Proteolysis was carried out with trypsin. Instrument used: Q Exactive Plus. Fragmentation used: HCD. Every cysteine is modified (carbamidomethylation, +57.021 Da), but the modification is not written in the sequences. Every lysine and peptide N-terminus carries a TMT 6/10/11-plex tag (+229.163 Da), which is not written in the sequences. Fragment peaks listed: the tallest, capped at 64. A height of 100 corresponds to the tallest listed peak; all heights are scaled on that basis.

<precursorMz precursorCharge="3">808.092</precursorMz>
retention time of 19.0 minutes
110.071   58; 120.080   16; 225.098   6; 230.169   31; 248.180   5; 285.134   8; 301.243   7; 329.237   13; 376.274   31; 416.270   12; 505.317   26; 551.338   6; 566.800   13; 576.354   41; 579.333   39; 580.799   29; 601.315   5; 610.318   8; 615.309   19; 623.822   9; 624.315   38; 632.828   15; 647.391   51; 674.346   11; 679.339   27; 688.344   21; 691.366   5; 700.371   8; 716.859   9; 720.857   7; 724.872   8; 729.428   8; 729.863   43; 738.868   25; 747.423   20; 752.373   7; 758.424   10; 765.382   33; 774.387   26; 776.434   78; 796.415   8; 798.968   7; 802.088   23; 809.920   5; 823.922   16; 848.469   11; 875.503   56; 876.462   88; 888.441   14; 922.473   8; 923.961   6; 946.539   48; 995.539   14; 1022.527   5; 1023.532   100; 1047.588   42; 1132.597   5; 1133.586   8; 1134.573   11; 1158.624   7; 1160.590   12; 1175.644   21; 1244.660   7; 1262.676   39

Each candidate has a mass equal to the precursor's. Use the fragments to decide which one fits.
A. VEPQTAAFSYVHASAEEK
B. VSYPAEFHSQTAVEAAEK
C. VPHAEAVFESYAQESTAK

Which one? B, VSYPAEFHSQTAVEAAEK. Matches among the b and y ions: 4 for A, 27 for B and 2 for C.

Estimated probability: 0.99
Annotated peaks: 376.274 -> y1, 505.317 -> y2, 576.354 -> y3, 647.391 -> y4, 776.434 -> y5, 875.503 -> y6, 946.539 -> y7, 1047.588 -> y8, 1175.644 -> y9, 1262.676 -> y10, 700.371 -> y11^2+, 922.473 -> y15^2+, 329.237 -> b1, 416.270 -> b2, 579.333 -> b3, 747.423 -> b5, 876.462 -> b6, 1023.532 -> b7, 1160.590 -> b8, 580.799 -> b8^2+, 624.315 -> b9^2+, 688.344 -> b10^2+, 738.868 -> b11^2+, 774.387 -> b12^2+, 823.922 -> b13^2+, 888.441 -> b14^2+, 923.961 -> b15^2+, 758.424 -> y5-H2O, 1158.624 -> y9-NH3, 1244.660 -> y10-H2O, 691.366 -> y11-H2O^2+, 615.309 -> b9-H2O^2+, 679.339 -> b10-H2O^2+, 729.863 -> b11-H2O^2+, 765.382 -> b12-H2O^2+, 301.243 -> a1, 551.338 -> a3, 848.469 -> a6, 995.539 -> a7, 1132.597 -> a8, 802.088 -> precursor-H2O^3+, 225.098 -> internal-HS, 285.134 -> internal-FH, 110.071 -> imm(H), 120.080 -> imm(F), 230.169 -> intact tag